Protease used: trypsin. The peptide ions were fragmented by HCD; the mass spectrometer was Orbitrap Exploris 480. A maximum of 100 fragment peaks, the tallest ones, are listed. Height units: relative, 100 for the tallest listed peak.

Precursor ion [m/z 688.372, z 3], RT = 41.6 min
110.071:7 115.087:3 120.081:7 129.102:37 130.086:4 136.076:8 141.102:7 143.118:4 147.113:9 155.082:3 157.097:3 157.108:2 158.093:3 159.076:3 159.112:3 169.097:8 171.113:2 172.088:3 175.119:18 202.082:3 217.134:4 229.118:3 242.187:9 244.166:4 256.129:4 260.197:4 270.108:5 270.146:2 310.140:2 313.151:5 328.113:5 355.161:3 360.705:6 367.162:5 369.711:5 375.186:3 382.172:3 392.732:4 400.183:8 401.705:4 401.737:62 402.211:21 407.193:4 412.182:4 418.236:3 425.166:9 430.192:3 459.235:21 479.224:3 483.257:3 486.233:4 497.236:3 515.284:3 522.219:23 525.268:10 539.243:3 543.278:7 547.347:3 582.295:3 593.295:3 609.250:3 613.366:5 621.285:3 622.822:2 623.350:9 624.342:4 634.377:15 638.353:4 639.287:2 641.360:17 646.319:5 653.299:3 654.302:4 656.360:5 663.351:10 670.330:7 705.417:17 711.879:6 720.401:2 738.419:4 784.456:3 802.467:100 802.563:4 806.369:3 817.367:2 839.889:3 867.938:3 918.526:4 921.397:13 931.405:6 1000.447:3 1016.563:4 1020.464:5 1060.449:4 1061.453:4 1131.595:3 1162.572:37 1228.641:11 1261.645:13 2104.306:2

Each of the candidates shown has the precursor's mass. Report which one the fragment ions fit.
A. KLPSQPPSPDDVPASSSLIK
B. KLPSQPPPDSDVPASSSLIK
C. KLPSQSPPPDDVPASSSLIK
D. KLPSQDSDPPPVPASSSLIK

Select C (KLPSQSPPPDDVPASSSLIK). b and y ions matched in the spectrum: 14 for A, 11 for B, 19 for C and 10 for D.

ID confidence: confident, 99%
Annotation:
y1-H2O 129.102
y1-NH3 130.086
internal-PA-CO 141.102
y1 147.113
internal-AS 159.076
internal-PA 169.097
b2 242.187
internal-PAS 256.129
y2 260.197
internal-PPD 310.140
internal-PSQ 313.151
internal-PDD 328.113
b7-H2O^2 360.705
b7^2 369.711
internal-SSSL 375.186
y8-H2O^2 392.732
internal-PSQS 400.183
y8^2 401.737
internal-PPPD 407.193
b8^2 418.236
internal-PPDD 425.166
internal-PASSS 430.192
internal-PSQSP 497.236
internal-PPPDD 522.219
internal-PASSSL 543.278
y5 547.347
a6 613.366
internal-PPPDDV 621.285
b6-H2O 623.350
b6-NH3 624.342
y6 634.377
b6 641.360
y13^2 663.351
y7 705.417
y14^2 711.879
b7-H2O 720.401
b7 738.419
y8-H2O 784.456
y8 802.467
y10 1016.563
y11 1131.595
b11 1162.572
y12 1228.641
b12 1261.645